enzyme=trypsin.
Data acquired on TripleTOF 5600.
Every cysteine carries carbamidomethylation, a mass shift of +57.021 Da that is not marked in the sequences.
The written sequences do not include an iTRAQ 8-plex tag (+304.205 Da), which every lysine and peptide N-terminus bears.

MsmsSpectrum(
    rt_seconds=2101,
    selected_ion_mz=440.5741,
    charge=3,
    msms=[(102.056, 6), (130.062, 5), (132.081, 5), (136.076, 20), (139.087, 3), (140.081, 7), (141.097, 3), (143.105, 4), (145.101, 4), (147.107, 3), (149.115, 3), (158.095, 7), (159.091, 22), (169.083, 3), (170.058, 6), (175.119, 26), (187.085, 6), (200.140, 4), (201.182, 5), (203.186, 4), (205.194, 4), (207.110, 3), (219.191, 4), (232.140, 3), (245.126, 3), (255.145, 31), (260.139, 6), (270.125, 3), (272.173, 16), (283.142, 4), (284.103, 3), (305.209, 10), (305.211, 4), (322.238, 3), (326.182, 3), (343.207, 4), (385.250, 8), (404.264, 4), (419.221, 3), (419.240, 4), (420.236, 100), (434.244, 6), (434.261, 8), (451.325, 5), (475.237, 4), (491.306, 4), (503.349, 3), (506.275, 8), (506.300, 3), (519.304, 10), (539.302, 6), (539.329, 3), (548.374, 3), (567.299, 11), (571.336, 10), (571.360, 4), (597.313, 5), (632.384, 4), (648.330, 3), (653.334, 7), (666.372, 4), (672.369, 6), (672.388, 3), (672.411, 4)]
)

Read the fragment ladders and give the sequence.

Taking the precursor at m/z 440.5741 with its charge of 3+, we get a neutral mass of 1318.700 Da.

y series (read from the C-terminus; start 19.018, water plus a proton):
y1 175.119: +156.101 = R
y2 272.173: +97.054 = P
y3 385.250: +113.077 = L/I
y4 571.336: +186.086 = W
y5 672.388: +101.052 = T
The whole peptide (MH+) lies 647.32 above the last y ion, matching a gap, not read here

Take a proton (1.007) as the start and read the b series from the N-terminus:
b1 420.236: +419.229 = D with the terminal +304.21
b2 519.304: +99.068 = V

Across the two ladders, b 519.304 to the complement of y 672.388: 129.02 = E

Matched peptide: DVETWLPR. Calculated mass: 1318.719 Da. These steps cannot tell L from I.

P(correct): 99%
Labelled peaks:
102.056: Imm-E
158.095: y1-NH3
159.091: Imm-W
175.119: y1
255.145: y2-NH3
272.173: y2
305.211: intact tag
385.250: y3
420.236: b1
491.306: a2
519.304: b2
571.336: y4
672.388: y5